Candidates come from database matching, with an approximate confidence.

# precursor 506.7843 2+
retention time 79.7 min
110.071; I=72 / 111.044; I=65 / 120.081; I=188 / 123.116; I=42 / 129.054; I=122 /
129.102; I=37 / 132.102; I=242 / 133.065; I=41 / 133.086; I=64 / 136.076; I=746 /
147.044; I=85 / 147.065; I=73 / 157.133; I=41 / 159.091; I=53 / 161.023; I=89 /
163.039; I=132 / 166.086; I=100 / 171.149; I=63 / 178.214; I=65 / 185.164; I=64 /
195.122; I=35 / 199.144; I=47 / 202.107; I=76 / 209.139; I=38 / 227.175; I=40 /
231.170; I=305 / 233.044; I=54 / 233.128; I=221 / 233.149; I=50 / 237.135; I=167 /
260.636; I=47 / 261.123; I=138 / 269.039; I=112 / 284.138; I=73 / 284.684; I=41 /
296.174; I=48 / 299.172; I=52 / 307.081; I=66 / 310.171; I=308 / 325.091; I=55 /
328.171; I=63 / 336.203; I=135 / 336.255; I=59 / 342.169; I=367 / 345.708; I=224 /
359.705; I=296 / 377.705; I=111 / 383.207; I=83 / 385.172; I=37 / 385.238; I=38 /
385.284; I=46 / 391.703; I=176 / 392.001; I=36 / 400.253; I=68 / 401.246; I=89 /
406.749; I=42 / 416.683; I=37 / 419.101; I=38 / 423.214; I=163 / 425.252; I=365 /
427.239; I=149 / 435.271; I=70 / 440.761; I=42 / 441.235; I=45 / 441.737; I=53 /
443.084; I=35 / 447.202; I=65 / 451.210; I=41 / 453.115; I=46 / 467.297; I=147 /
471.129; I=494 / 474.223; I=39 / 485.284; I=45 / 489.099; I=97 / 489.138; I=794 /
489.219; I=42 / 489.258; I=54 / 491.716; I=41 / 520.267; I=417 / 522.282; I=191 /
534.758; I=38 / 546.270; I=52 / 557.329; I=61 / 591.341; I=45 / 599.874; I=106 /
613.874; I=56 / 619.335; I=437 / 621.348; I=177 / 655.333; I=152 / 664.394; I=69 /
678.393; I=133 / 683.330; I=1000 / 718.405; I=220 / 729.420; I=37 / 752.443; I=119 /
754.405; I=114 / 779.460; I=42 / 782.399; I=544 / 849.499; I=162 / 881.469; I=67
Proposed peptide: YPWVHVVI
P(correct): 99%
Modifications: none | Molecular formula: C52H73N11O10 | Monoisotopic mass: 1011.5542 Da | Matched intensity: 51% | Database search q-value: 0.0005 | Protein: BLOC-2 complex member HPS3 (HPS3, Q969F9) | Species: Homo sapiens
Explained peaks:
132.102,y1
231.170,y2
467.297,y4
752.443,y6
849.499,y7
425.252,y7++
261.123,b2
447.202,b3
546.270,b4
683.330,b5
342.169,b5++
782.399,b6
391.703,b6++
881.469,b7
441.235,b7++
233.128,a2
655.333,a5
754.405,a6
336.203,VHV internal
383.207,PWV internal
423.214,WVH internal
435.271,VHVV internal
520.267,PWVH internal
522.282,WVHV internal
619.335,PWVHV internal
718.405,PWVHVV internal
110.071,H immonium
136.076,Y immonium
159.091,W immonium

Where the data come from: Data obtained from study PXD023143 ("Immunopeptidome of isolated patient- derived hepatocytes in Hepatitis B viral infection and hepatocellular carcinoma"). Biological source: Homo sapiens. The sample: extract: HLA-I bound peptides (immunoprecipitation). Proteolytic digestion was not part of the sample preparation. The measurements used Orbitrap Fusion Lumos as the mass spectrometer and HCD for fragmentation.